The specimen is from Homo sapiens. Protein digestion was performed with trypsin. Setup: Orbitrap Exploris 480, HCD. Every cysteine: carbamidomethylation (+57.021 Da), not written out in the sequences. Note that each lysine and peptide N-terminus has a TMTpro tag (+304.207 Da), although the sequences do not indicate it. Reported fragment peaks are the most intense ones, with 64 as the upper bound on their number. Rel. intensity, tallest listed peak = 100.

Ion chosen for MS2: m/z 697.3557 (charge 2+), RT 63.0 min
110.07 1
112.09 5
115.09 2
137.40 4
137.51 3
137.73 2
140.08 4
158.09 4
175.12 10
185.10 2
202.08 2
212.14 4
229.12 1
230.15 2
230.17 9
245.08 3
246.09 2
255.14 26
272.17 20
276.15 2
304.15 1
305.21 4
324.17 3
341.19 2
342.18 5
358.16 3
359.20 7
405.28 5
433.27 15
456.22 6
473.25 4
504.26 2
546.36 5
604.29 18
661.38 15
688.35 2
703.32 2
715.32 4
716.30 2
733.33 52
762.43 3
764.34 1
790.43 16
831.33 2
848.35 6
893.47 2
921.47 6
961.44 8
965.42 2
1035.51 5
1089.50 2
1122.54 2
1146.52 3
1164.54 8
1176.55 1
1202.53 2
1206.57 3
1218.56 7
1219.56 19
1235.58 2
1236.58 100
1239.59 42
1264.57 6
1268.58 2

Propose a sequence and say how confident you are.
QLDEMNSPR, almost certain, 99%

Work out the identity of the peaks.
175.12: y1, 272.17: y2, 359.20: y3, 473.25: y4, 604.29: y5, 733.33: y6, 848.35: y7, 961.44: y8, 433.27: b1, 546.36: b2, 661.38: b3, 790.43: b4, 921.47: b5, 1035.51: b6, 1122.54: b7, 158.09: y1-17, 255.14: y2-17, 341.19: y3-18, 342.18: y3-17, 456.22: y4-17, 715.32: y6-18, 716.30: y6-17, 358.16: y6-18^2, 831.33: y7-17, 405.28: a1, 762.43: a4, 893.47: a5, 688.35: parent-18^2, 202.08: int NS, 229.12: int LD, 245.08: int DE, 246.09: int MN, 112.09: immonium R-17, 305.21: cleaved tag

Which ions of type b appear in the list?
b1, b2, b3, b4, b5, b6 and b7.

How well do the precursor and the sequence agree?
Calculation gives m/z 697.3569, hence an error of -1.7 ppm.

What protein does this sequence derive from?
Sulfotransferase 1E1 (SULT1E1, P49888), residues 94 to 102.

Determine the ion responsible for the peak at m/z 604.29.
Identity of m/z 604.29: y5 - the last 5 residues (MNSPR), charge 1+.